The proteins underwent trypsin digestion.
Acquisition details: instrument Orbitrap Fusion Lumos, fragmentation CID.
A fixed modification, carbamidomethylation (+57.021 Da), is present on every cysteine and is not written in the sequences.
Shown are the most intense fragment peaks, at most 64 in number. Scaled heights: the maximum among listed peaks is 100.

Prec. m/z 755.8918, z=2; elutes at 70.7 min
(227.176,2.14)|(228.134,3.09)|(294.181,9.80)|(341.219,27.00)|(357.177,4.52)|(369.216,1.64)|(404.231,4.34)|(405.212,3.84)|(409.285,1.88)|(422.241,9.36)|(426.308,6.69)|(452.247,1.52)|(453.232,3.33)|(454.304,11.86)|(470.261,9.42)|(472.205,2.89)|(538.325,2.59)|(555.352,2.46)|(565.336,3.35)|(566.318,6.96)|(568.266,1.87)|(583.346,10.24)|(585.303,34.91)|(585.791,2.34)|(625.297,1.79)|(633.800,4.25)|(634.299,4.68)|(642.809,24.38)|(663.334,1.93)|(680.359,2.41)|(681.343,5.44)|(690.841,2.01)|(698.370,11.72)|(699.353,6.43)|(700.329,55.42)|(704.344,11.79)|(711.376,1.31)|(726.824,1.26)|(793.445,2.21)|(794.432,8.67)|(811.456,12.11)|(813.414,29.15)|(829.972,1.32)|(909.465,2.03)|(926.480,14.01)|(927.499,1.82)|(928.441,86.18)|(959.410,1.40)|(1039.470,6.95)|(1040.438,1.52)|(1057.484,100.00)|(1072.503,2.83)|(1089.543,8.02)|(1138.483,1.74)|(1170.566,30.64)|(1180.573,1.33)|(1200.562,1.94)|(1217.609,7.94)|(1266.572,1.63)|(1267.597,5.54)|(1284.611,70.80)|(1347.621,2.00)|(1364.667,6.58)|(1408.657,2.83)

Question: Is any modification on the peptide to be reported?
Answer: Nope.

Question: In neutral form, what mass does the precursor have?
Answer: Subtract 1.00728 from the m/z and multiply the result by 2: 1509.769 Da.

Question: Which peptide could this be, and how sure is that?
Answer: LINLEDLDYQFK
Match confidence: 99%
Other contenders: -

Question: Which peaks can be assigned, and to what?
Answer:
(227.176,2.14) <b2>|(228.134,3.09) <int IN>|(294.181,9.80) <y2>|(341.219,27.00) <b3>|(357.177,4.52) <int NLE>|(369.216,1.64) <none>|(404.231,4.34) <y3-H2O>|(405.212,3.84) <y3-NH3>|(409.285,1.88) <none>|(422.241,9.36) <y3>|(426.308,6.69) <a4>|(452.247,1.52) <none>|(453.232,3.33) <none>|(454.304,11.86) <b4>|(470.261,9.42) <int INLE>|(472.205,2.89) <int NLED>|(538.325,2.59) <none>|(555.352,2.46) <a5>|(565.336,3.35) <b5-H2O>|(566.318,6.96) <b5-NH3>|(568.266,1.87) <none>|(583.346,10.24) <b5>|(585.303,34.91) <y4>|(585.791,2.34) <y9 2+>|(625.297,1.79) <none>|(633.800,4.25) <y10-H2O 2+>|(634.299,4.68) <y10-NH3 2+>|(642.809,24.38) <y10 2+>|(663.334,1.93) <none>|(680.359,2.41) <b6-H2O>|(681.343,5.44) <b6-NH3>|(690.841,2.01) <y11-NH3 2+>|(698.370,11.72) <b6>|(699.353,6.43) <y11 2+>|(700.329,55.42) <y5>|(704.344,11.79) <none>|(711.376,1.31) <none>|(726.824,1.26) <none>|(793.445,2.21) <b7-H2O>|(794.432,8.67) <b7-NH3>|(811.456,12.11) <b7>|(813.414,29.15) <y6>|(829.972,1.32) <none>|(909.465,2.03) <b8-NH3>|(926.480,14.01) <b8>|(927.499,1.82) <none>|(928.441,86.18) <y7>|(959.410,1.40) <none>|(1039.470,6.95) <y8-H2O>|(1040.438,1.52) <none>|(1057.484,100.00) <y8>|(1072.503,2.83) <none>|(1089.543,8.02) <b9>|(1138.483,1.74) <none>|(1170.566,30.64) <y9>|(1180.573,1.33) <none>|(1200.562,1.94) <none>|(1217.609,7.94) <b10>|(1266.572,1.63) <none>|(1267.597,5.54) <none>|(1284.611,70.80) <y10>|(1347.621,2.00) <none>|(1364.667,6.58) <b11>|(1408.657,2.83) <none>

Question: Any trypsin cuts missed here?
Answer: No, none.